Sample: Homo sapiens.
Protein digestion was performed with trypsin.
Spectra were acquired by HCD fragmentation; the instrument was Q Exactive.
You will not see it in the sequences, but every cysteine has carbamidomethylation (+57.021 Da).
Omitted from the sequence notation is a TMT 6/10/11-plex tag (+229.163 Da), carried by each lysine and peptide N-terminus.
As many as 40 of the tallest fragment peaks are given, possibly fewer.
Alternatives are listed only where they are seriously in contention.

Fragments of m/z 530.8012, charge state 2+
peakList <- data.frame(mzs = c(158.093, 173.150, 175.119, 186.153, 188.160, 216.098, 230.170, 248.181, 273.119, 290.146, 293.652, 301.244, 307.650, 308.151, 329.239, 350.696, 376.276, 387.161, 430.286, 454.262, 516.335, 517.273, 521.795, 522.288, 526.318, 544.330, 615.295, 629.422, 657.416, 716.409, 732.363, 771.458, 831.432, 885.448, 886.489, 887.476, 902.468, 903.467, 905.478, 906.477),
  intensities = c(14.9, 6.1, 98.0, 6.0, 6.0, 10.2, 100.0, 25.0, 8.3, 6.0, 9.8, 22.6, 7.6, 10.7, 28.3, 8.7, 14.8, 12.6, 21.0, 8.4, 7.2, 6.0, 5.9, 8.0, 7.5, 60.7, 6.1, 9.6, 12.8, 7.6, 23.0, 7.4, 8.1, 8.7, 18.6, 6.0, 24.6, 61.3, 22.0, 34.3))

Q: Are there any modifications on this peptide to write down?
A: No modification to report.

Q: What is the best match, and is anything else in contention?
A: VTNINDR
Probability: 99%
Could also be: nothing close

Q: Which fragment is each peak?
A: 158.093 [y1-NH3]; 175.119 [y1]; 216.098 [internal TN]; 230.170 [intact tag]; 273.119 [y2-NH3]; 290.146 [y2]; 301.244 [a1]; 307.650 [y5-NH3(2+)]; 329.239 [b1]; 387.161 [y3-NH3]; 430.286 [b2]; 516.335 [a3]; 517.273 [y4]; 521.795 [p-H2O(2+)]; 522.288 [p-NH3(2+)]; 526.318 [b3-H2O]; 544.330 [b3]; 629.422 [a4]; 657.416 [b4]; 732.363 [y6]; 771.458 [b5]; 886.489 [b6]

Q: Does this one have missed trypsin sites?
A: The peptide contains none.

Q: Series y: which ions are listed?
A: y1, y2, y4 and y6.